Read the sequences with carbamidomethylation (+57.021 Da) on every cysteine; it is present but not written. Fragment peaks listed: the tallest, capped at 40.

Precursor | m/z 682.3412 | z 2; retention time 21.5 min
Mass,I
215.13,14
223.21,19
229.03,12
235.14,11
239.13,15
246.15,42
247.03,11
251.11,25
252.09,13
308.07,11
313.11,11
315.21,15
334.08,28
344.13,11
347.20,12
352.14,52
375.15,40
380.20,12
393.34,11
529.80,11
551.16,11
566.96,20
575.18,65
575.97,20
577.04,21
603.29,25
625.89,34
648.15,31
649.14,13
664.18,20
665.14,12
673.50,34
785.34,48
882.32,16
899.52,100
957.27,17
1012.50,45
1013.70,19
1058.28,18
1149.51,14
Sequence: ITHLNHASDEAR
P(correct): 0.99
Competing matches: -
PTMs: none; Error: +2.8 ppm; Cleavages seen: 8 of 11; Taxon: Bacillus subtilis; Termini: one end was not made by the enzyme; Residues the ladder does not order: A7-D9, A11-R12
Fragment ions: 215.13 b2+ | 229.03 y2-NH3+ | 246.15 y2+ | 334.08 b3-H2O+ | 352.14 b3+ | 375.15 y3+ | 393.34 y7++ | 575.18 y10++ | 625.89 y11++ | 648.15 y6+ | 649.14 y6+ iso1 | 673.50 precursor-H2O++ | 785.34 y7+ | 882.32 y8-NH3+ | 899.52 y8+ | 1012.50 y9+ | 1149.51 y10+

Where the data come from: Species sampled: Bacillus subtilis subsp. subtilis NCIB 3610 = ATCC 6051 = DSM 10. Conditions of this sample: strain: NCIB 3610; material: pellicle biofilm cells; time: 28 h. Digestion protease: trypsin. Peptide fragmentation: HCD. The fragment scans are low resolution (about ±0.5 m/z).